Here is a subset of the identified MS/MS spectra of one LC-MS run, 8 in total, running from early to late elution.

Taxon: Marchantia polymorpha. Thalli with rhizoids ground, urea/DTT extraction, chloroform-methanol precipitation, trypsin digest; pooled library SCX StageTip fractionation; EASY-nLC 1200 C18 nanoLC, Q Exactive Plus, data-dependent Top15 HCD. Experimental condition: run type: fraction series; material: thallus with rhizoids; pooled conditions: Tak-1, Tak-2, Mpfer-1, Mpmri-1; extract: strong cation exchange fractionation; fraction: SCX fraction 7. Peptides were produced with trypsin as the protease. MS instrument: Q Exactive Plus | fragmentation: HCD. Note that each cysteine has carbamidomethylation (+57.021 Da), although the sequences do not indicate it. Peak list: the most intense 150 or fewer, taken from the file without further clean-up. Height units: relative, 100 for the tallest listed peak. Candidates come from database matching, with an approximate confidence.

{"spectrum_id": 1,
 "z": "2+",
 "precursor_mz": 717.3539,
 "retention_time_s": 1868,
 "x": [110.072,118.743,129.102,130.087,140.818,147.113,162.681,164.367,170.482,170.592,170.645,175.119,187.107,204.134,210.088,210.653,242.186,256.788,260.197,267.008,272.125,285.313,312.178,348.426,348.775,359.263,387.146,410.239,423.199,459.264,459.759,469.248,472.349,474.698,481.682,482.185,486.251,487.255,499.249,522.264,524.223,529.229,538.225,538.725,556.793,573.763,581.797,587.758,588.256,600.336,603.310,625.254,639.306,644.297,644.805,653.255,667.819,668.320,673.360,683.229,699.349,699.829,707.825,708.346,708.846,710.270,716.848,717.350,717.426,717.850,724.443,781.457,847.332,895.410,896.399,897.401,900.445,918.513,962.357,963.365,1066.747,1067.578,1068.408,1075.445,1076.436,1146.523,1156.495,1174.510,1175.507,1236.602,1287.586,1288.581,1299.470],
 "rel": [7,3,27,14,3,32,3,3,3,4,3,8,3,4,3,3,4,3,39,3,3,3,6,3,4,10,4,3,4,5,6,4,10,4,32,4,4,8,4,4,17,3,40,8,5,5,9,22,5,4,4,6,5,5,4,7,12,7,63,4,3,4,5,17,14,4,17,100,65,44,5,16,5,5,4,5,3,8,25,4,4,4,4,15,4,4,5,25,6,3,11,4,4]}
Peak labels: y1 147.113, y2 260.197, y3 359.263, y4 472.349, y6 724.443, y7 781.457, y8 918.513, y8(2+) 459.759, y10(2+) 581.797, y11(2+) 639.306, y12(2+) 667.819, b3 272.125, b4 387.146, b6 653.255, b7 710.270, b8 847.332, b9 962.357, b9(2+) 481.682, b10 1075.445, b10(2+) 538.225, b11 1174.510, b11(2+) 587.758, b12 1287.586, b12(2+) 644.297, y1-NH3 130.087, y2-H2O 242.186, b10-H2O(2+) 529.229, b11-H2O 1156.495, a2 129.102, a6 625.254, prec-H2O(2+) 708.346, prec(2+) 717.350, int(GHDI) 423.199, Imm-H 110.072, b9(2+) iso1 482.185, b10(2+) iso1 538.725, b11(2+) iso1 588.256, b12(2+) iso1 644.805, y12(2+) iso1 668.320, prec-H2O(2+) iso1 708.846, prec(2+) iso1 717.850, b9 iso1 963.365, b11 iso1 1175.507, b12 iso1 1288.581
Leading candidate: VGDDEHGHDIVLK (99%)
Mass error: -1.0 ppm
Protein match: Carbohydrate kinase PfkB domain-containing protein (AXG93_392s1070, A0A176WQ64)

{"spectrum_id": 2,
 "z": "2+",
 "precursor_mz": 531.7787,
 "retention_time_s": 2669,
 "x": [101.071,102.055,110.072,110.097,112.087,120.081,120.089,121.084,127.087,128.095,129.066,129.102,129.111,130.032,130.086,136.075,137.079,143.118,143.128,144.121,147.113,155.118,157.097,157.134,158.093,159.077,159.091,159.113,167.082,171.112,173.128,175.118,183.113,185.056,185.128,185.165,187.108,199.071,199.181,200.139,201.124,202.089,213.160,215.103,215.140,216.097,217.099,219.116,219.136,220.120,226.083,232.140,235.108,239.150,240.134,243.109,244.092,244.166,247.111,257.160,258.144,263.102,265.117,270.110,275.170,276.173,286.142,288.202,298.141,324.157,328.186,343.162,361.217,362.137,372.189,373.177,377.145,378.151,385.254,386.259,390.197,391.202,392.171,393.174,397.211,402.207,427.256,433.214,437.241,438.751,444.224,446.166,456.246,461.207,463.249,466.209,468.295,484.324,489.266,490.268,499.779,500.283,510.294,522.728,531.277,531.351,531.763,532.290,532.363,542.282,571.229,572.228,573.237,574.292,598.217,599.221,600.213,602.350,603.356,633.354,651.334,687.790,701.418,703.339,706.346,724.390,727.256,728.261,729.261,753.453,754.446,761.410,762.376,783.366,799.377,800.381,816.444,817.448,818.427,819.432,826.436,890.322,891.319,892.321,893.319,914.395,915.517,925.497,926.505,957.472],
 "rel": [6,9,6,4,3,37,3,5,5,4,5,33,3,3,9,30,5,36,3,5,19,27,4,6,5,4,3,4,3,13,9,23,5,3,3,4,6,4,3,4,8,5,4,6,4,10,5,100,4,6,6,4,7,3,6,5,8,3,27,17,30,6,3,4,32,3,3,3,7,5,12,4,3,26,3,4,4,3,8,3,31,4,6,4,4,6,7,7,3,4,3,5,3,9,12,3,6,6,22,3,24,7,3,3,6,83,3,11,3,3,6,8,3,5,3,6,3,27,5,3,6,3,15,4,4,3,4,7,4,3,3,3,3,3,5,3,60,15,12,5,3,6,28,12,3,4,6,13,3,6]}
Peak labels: y1 147.113, y2 275.170, y3 390.197, y4 489.266, y5 602.350, y6 701.418, y7 816.444, y8 915.517, b2 247.111, b3 362.137, b4 461.207, b5 574.292, y1-H2O 129.102, y1-NH3 130.086, y2-H2O 257.160, y2-NH3 258.144, y3-H2O 372.189, b2-CH4SO 183.113, b3-CH4SO 298.141, b5-CH4SO 510.294, b7-CH4SO 724.390, a2 219.116, a4 433.214, prec-CH4SO(2+) 499.779, int(DVL) 328.186, int(VDQ) 343.162, int(VDVL) 427.256, int(LVDQ) 456.246, Imm-Q 101.071, a2 iso1 220.120, y2 iso1 276.173, y3 iso1 391.202, y4 iso1 490.268, prec-CH4SO(2+) iso1 500.283, y5 iso1 603.356, y7 iso1 817.448
Leading candidate: M[Oxidation]VDVLVDQK (99%)
Mass error: +0.1 ppm
Protein match: Fructose-bisphosphate aldolase (AXG93_4542s1060, A0A176W271)

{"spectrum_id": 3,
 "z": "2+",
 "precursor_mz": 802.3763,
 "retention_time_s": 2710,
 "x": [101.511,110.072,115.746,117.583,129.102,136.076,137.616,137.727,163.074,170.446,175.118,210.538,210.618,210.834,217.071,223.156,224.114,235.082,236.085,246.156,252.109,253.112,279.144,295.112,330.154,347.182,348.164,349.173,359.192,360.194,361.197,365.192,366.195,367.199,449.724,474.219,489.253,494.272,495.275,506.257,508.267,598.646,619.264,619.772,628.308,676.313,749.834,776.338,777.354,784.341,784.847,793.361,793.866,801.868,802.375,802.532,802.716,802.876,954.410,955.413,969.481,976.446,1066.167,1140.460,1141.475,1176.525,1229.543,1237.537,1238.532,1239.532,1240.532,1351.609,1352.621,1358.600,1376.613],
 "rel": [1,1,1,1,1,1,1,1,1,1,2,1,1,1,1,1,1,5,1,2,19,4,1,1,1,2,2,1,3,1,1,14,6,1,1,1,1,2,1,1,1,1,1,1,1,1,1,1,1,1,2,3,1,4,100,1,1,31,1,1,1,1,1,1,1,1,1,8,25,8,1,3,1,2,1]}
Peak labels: y1 175.118, y2 246.156, y7 777.354, y9 976.446, y11 1176.525, y13 1376.613, b6 628.308, b9(2+) 449.724, b10 969.481, b12 1229.543, b13 1358.600, prec-H2O(2+) 793.361, prec(2+) 802.375, prec-H2O(2+) iso1 793.866, prec(2+) iso1 802.876
Leading candidate: ARAEAEAQAAMEEAR (90%)
Mass error: -2.5 ppm
Protein match: NAD(P)-binding domain-containing protein (AXG93_960s1210, A0A176VIE5)

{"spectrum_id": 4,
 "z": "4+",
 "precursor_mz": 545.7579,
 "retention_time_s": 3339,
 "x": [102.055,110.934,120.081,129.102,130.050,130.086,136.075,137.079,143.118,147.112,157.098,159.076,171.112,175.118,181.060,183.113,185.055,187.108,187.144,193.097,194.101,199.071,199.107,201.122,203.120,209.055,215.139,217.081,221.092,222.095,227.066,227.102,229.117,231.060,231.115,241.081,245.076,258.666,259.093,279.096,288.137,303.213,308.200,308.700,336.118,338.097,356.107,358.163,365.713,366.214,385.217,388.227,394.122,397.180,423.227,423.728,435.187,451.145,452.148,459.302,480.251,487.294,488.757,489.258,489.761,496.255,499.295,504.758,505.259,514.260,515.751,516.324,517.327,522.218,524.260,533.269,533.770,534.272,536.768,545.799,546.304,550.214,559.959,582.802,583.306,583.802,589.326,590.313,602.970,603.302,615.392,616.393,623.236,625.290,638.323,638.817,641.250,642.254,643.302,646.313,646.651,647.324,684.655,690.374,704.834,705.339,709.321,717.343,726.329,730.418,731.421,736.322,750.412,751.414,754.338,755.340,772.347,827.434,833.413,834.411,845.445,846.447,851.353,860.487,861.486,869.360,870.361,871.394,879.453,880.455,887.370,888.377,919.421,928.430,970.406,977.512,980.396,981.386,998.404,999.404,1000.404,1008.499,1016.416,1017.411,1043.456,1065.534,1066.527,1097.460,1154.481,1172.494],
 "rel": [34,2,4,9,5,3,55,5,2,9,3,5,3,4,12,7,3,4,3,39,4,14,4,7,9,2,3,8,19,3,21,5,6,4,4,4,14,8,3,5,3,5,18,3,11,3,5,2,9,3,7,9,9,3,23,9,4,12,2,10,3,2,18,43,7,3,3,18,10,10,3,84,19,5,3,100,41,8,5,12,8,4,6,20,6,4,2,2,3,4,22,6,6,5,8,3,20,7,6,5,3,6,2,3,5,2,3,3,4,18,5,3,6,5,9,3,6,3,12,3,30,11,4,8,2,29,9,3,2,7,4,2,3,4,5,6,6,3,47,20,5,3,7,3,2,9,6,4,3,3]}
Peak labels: y1 147.112, y2 303.213, y4 459.302, y5 516.324, y5(2+) 258.666, y6 615.392, y6(2+) 308.200, y7 730.418, y7(2+) 365.713, y8 845.445, y8(2+) 423.227, y9 1008.499, y9(2+) 504.758, y10 1065.534, y10(2+) 533.269, y11(2+) 582.802, y12(2+) 647.324, y13(2+) 704.834, y15(3+) 559.959, y16(3+) 602.970, b2 245.076, b6 772.347, b7 887.370, b8 1016.416, b10 1172.494, y1-H2O 129.102, y1-NH3 130.086, y5-NH3 499.295, y8-H2O 827.434, y10-H2O(2+) 524.260, y12-H2O(2+) 638.323, b2-H2O 227.066, b3-H2O 356.107, b5-H2O 641.250, b6-H2O 754.338, b7-H2O 869.360, b7-H2O(2+) 435.187, b8-H2O 998.404, a1 102.055, a2 217.081, int(VG) 157.098, int(GY-CO) 193.097, int(LD-CO) 201.122, int(GY) 221.092, int(LD) 229.117, int(DD) 231.060, int(EE-H2O) 241.081, int(EE) 259.093, int(YD) 279.096, int(GYD) 336.118, int(LDE) 358.163, int(RLD) 385.217, int(YDD) 394.122, int(GYDD) 451.145, int(ERLD) 514.260, Imm-Y 136.075, Imm-Y iso1 137.079, int(GY-CO) iso1 194.101, int(GY) iso1 222.095, y6(2+) iso1 308.700, y7(2+) iso1 366.214, y8(2+) iso1 423.728, int(GYDD) iso1 452.148, y9(2+) iso1 505.259, y5 iso1 517.327, y10(2+) iso1 533.770, y10(2+) iso2 534.272, y11(2+) iso1 583.306, y11(2+) iso2 583.802, y16(3+) iso1 603.302, y6 iso1 616.393, b5-H2O iso1 642.254, y13(2+) iso1 705.339, y7 iso1 731.421, b6-H2O iso1 755.340, y8 iso1 846.447, b7-H2O iso1 870.361, b7 iso1 888.377, b8-H2O iso1 999.404, b8-H2O iso2 1000.404, b8 iso1 1017.411
Leading candidate: EDEERLDEVGYDDVGGVRK (99%)
Mass error: -0.2 ppm

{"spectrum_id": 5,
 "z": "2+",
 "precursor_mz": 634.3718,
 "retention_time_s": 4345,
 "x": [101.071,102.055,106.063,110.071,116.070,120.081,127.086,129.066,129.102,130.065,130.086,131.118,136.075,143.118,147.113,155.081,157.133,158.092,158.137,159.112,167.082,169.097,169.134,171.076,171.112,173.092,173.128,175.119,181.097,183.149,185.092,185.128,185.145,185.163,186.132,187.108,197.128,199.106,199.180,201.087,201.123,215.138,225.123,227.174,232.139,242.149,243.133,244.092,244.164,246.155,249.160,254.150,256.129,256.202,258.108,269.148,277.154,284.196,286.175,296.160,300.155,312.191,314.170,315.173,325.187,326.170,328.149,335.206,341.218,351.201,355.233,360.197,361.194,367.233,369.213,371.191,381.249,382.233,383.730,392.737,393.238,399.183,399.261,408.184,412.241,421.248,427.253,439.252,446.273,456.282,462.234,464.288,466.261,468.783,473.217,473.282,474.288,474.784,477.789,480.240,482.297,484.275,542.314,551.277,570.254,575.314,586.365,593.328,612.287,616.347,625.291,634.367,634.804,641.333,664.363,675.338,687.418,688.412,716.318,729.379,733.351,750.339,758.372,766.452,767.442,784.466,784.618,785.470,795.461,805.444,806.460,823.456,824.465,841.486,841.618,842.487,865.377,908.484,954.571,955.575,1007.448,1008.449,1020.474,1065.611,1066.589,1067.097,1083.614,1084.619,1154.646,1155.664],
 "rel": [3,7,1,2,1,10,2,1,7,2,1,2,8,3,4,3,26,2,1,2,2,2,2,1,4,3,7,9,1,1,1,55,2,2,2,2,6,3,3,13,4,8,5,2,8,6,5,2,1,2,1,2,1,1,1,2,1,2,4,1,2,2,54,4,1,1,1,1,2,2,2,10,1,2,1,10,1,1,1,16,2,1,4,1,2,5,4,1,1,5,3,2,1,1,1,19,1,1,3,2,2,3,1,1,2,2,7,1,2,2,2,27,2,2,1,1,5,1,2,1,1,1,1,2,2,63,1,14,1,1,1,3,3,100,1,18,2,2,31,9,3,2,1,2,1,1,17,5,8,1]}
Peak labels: y1 175.119, y2 232.139, y3 360.197, y4 473.282, y5 586.365, y6 687.418, y7 784.466, y7(2+) 392.737, y8 841.486, y8(2+) 421.248, y9 954.571, y9(2+) 477.789, y10 1083.614, y10(2+) 542.314, y11 1154.646, b2 185.128, b3 314.170, b4 427.253, b5 484.275, b8 795.461, y1-NH3 158.092, y6-H2O(2+) 335.206, y7-H2O 766.452, y7-NH3 767.442, y7-H2O(2+) 383.730, y8-NH3 824.465, y8-H2O(2+) 412.241, y9-H2O(2+) 468.783, y10-H2O 1065.611, y10-NH3 1066.589, b3-H2O 296.160, b5-H2O 466.261, b7-H2O 664.363, a2 157.133, a3 286.175, a4 399.261, a5 456.282, prec(2+) 634.367, int(GP-CO) 127.086, int(LG-CO) 143.118, int(GP) 155.081, int(LG) 171.112, int(AE-CO) 173.092, int(PT-H2O) 181.097, int(TI-H2O) 197.128, int(PT) 199.106, int(II-CO) 199.180, int(AE) 201.087, int(TI) 215.138, int(EL-H2O) 225.123, int(II) 227.174, int(IQ) 242.149, int(EL) 243.133, int(GPT) 256.129, int(ELG) 300.155, int(PTI) 312.191, int(IIQ) 355.233, int(LGPT) 369.213, int(AELG) 371.191, Imm-Q 101.071, Imm-E 102.055, a2 iso1 158.137, b2 iso1 186.132, b3 iso1 315.173, y7(2+) iso1 393.238, y4 iso1 474.288, y7 iso1 785.470, y8 iso1 842.487, y9 iso1 955.575, y10 iso1 1084.619
Leading candidate: IAELGPTIIQGR (99%)
Mass error: -0.4 ppm
Protein match: Metallo-beta-lactamase domain-containing protein (Mp_3g10830, A0AAF6AZH6)

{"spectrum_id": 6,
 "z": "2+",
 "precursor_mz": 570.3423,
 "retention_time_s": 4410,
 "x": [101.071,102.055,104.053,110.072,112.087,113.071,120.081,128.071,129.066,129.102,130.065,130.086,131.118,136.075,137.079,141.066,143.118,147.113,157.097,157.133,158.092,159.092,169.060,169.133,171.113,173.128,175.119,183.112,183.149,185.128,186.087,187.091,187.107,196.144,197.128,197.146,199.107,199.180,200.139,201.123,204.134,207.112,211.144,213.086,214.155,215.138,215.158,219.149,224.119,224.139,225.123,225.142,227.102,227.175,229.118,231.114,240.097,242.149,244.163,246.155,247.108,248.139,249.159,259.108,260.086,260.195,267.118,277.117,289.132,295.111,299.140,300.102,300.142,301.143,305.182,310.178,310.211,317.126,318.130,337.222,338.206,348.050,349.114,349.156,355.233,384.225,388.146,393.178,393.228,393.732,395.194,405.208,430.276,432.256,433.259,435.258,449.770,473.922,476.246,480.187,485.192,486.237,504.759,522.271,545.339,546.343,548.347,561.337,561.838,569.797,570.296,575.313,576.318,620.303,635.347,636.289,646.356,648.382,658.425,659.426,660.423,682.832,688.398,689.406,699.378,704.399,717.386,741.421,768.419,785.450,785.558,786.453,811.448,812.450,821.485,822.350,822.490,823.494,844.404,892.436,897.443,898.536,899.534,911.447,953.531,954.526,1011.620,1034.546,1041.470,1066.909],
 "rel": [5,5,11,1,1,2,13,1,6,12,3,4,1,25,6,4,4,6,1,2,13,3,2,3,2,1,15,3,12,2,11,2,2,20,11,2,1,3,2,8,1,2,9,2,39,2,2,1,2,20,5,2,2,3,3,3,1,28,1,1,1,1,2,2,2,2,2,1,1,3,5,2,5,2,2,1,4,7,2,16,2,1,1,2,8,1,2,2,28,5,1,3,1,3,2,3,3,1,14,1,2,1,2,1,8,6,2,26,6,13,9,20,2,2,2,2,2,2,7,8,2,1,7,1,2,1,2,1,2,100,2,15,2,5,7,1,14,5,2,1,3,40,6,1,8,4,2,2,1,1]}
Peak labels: y1 175.119, y3 405.208, y4 476.246, y5 575.313, y6 688.398, y7 785.450, y7(2+) 393.228, y8 898.536, y8(2+) 449.770, y9 1011.620, b2 242.149, b3 355.233, y1-NH3 158.092, y7-NH3 768.419, y7-H2O(2+) 384.225, b2-H2O 224.139, b2-NH3 225.123, b3-H2O 337.222, b3-NH3 338.206, b4-NH3 435.258, b5-NH3 548.347, a1 101.071, a2 214.155, prec-H2O(2+) 561.337, int(VA-CO) 143.118, int(VA) 171.113, int(LP-CO) 183.149, int(IL-CO) 199.180, int(LP) 211.144, int(IL) 227.175, int(PLV) 310.211, Imm-E 102.055, Imm-R-NH3 112.087, a2 iso1 215.158, b2-H2O iso1 225.142, y7(2+) iso1 393.732, prec-H2O(2+) iso1 561.838, y5 iso1 576.318, y6 iso1 689.406, y7 iso1 786.453, y8 iso1 899.534
Leading candidate: QILPLVATER (99%)
Mass error: -0.8 ppm
Probably co-isolated: NAMYIISVAR (2+, m/z 569.31): b2 186.087, y2 246.155, b3 317.126, y4 432.256, b4 480.187, y5 545.339, y6 658.425, y7 821.485

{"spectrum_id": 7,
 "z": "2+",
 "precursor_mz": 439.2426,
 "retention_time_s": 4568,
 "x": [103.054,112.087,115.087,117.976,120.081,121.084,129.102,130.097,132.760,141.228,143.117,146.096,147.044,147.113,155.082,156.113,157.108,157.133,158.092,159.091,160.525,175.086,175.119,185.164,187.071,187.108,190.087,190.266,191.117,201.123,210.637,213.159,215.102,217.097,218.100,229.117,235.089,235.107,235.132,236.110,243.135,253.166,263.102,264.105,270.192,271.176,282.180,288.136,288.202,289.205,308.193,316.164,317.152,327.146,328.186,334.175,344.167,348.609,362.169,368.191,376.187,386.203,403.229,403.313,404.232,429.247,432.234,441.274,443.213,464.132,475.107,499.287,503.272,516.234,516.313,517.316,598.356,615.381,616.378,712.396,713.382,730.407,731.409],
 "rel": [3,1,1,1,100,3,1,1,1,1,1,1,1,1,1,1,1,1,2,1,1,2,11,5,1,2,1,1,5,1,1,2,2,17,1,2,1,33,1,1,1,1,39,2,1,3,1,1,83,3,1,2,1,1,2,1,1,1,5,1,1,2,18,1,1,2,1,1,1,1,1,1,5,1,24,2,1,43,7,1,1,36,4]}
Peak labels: y1 175.119, y2 288.202, y3 403.229, y4 516.313, y5 615.381, y5(2+) 308.193, y6 730.407, b2 263.102, b3 362.169, y1-H2O 157.108, y1-NH3 158.092, y2-H2O 270.192, y2-NH3 271.176, y3-NH3 386.203, y4-NH3 499.287, y5-NH3 598.356, y6-H2O 712.396, y6-NH3 713.382, a2 235.107, a3 334.175, int(VI-CO) 185.164, int(DV-CO) 187.108, int(ID-CO) 201.123, int(VI) 213.159, int(DV) 215.102, int(ID) 229.117, int(DVI) 328.186, int(DVID) 443.213, Imm-R-NH3 112.087, Imm-F 120.081, Imm-F iso1 121.084, a2 iso1 236.110, b2 iso1 264.105, y2 iso1 289.205, y3 iso1 404.232, y4 iso1 517.316, y5 iso1 616.378, y6 iso1 731.409
Leading candidate: FDVIDLR (99%)
Mass error: +0.1 ppm

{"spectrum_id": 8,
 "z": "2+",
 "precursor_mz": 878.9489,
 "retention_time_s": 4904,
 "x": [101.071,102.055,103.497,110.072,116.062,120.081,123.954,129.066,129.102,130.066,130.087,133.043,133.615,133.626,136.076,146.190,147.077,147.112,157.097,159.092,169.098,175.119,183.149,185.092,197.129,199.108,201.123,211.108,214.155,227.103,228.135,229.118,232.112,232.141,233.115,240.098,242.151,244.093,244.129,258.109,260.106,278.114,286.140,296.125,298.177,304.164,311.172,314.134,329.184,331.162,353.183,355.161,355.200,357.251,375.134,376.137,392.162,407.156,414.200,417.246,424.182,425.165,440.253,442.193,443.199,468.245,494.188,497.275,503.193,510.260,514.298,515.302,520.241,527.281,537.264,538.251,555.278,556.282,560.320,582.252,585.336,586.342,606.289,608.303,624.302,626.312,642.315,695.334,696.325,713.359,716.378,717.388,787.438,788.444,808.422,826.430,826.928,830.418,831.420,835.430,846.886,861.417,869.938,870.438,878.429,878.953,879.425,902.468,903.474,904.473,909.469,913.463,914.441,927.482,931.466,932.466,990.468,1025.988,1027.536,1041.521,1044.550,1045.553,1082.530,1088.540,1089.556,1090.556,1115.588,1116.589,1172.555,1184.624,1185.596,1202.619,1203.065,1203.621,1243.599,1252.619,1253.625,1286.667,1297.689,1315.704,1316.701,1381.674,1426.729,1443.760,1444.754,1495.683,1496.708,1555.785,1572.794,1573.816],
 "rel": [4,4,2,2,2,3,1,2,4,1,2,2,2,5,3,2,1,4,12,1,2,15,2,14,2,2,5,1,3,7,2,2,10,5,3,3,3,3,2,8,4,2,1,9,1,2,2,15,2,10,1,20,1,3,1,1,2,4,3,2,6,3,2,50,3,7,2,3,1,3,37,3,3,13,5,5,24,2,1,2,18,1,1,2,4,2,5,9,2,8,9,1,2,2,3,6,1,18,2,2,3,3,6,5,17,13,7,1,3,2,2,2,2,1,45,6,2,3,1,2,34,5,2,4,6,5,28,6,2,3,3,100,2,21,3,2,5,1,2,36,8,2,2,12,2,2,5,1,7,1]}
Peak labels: y1 175.119, y2 304.164, y3 417.246, y4 514.298, y5 585.336, y6 716.378, y7 830.418, y8 931.466, y9 1044.550, y10 1115.588, y11 1202.619, y12 1315.704, y13 1443.760, y14 1572.794, y15(2+) 835.430, b2 185.092, b3 314.134, b4 442.193, b5 555.278, b6 642.315, b8 826.430, b9 927.482, b10 1041.521, b11 1172.555, b12 1243.599, y4-NH3 497.275, y8-H2O 913.463, y8-NH3 914.441, y11-NH3 1185.596, y12-H2O 1297.689, y13-NH3 1426.729, y14-NH3 1555.785, b3-H2O 296.125, b4-H2O 424.182, b4-NH3 425.165, b5-H2O 537.264, b5-NH3 538.251, b6-H2O 624.302, b7-H2O 695.334, b7-NH3 696.325, b8-H2O 808.422, b9-H2O 909.469, a2 157.097, a3 286.140, a4 414.200, a5 527.281, prec-H2O(2+) 869.938, prec(2+) 878.953, int(AP) 169.098, int(PE-CO) 199.108, int(IS) 201.123, int(QI-CO) 214.155, int(PE) 227.103, int(EQ-H2O) 240.098, int(QI) 242.151, int(EQ) 258.109, int(QIS-H2O) 311.172, int(QIS) 329.184, int(PEQ) 355.161, int(PEQI) 468.245, int(PEQISA) 626.312, Imm-Q 101.071, Imm-E 102.055, b4 iso1 443.199, y4 iso1 515.302, b5 iso1 556.282, y5 iso1 586.342, y7 iso1 831.420, prec-H2O(2+) iso1 870.438, y8 iso1 932.466, y9 iso1 1045.553, y10 iso1 1116.589, y11 iso1 1203.621, y12 iso1 1316.701, y13 iso1 1444.754
Leading candidate: SPEQISALTNMAPLER (99%)
Mass error: +0.4 ppm